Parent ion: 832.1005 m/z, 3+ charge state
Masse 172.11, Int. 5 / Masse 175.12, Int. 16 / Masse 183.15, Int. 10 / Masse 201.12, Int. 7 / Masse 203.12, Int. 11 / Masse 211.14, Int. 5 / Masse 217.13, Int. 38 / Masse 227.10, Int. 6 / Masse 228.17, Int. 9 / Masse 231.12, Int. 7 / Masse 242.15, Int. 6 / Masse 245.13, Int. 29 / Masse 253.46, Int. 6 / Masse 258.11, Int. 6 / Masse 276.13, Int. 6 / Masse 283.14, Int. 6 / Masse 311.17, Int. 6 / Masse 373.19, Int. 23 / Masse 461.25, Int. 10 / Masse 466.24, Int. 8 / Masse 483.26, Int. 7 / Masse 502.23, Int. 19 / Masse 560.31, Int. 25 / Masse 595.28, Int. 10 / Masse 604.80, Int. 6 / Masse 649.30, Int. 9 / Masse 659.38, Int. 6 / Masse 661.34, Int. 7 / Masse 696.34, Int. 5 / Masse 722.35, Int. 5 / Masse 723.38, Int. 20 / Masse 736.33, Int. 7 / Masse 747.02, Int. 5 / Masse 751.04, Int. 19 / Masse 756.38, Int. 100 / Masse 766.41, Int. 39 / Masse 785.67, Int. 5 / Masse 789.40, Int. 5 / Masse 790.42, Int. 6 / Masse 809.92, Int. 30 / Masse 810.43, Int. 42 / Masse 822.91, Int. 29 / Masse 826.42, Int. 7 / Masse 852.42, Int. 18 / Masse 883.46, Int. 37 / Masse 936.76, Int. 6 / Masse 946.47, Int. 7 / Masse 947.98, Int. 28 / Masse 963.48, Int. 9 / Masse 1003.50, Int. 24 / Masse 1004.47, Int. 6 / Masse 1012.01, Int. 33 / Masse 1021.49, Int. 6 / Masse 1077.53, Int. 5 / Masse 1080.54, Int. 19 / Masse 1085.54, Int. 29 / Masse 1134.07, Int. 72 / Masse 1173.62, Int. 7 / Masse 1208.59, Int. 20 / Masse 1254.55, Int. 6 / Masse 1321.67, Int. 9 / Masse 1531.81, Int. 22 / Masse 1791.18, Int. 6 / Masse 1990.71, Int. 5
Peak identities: 756.38 y18+++, 1134.07 y18++, 810.43 y13++ M+1, 766.41 y12++, 217.13 int. PF-CO, 883.46 y14++, 1012.01 y16++, 809.92 y13++, 245.13 int. PF, 1085.54 y17++, 947.98 y15++, 1003.50 y16-NH3++, 373.19 int. PFQ, 1531.81 y12, 723.38 y5, 1208.59 y9, 1080.54 y8, 502.23 int. PFQE, 852.42 y6, 175.12 y1, 595.28 y4, 649.30 int. PFQEF, 1321.67 y10, 228.17 b2, 963.48 b8, 466.24 y3, 826.42 precursor-NH3+++, 661.34 y10++, 1173.62 b10, 483.26 y7++, 946.47 b8-NH3, 736.33 int. PFQEFS, 258.11 int. QE, 604.80 y9++, 276.13 int. FQ, 242.15 int. LQ, 789.40 y19+++, 211.14 b2-NH3
Candidate: KVPFQEFSPLLQDLEKEYQR (high)
Elemental formula: C115H176N28O34
Precursor error: -4.3 ppm
Matched intensity: 78%
From protein: EF-hand domain-containing protein (NEMVEDRAFT_v1g184535, A7S1I1)
Residues: 171-190

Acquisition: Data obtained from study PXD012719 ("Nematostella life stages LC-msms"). Source species: Nematostella vectensis. The digesting enzyme was trypsin. These are HCD spectra acquired on Q Exactive.